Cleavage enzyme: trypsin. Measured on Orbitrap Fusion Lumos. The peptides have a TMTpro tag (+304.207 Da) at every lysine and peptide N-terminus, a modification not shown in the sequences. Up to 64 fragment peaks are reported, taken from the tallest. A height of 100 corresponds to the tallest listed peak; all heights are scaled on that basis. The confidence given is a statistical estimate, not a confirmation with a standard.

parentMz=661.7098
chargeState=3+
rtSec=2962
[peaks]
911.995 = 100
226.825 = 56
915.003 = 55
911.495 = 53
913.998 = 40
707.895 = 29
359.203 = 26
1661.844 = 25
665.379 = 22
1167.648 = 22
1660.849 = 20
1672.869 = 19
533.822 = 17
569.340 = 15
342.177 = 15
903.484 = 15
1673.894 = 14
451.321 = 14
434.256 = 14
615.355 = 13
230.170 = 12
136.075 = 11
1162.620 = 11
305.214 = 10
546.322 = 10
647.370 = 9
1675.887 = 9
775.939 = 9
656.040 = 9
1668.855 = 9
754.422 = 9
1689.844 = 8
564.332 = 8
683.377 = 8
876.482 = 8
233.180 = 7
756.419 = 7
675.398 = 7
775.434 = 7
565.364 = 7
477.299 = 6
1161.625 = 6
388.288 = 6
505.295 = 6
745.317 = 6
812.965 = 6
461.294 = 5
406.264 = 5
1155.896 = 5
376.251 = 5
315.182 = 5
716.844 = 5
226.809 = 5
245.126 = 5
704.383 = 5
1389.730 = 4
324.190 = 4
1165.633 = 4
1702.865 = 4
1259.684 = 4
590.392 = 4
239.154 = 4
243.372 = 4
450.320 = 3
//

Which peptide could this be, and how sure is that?
EAEKYANPIPSR (confidence 99%)

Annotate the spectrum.
359.20 [y_3], 569.34 [y_5], 683.38 [y_6], 754.42 [y_7], 675.40 [y_9^2], 775.43 [y_11^2], 434.26 [b_1], 505.30 [b_2], 533.82 [b_4^2], 615.36 [b_5^2], 707.90 [b_7^2], 756.42 [b_8^2], 812.97 [b_9^2], 245.13 [y_2-NH3], 342.18 [y_3-NH3], 665.38 [y_6-H2O], 406.26 [a_1], 477.30 [a_2], 656.04 [precursor-NH3^3], 136.08 [immonium Y], 305.21 [intact tag], 775.94 [y_11^2 13C]

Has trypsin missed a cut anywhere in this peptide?
The chain stayed uncut after K4, which makes 1.

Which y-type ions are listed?
y3, y5, y6, y7, y9 and y11.

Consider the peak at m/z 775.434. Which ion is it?
m/z 775.434 represents y_11^2, namely the last 11 residues (AEKYANPIPSR), charge 2+.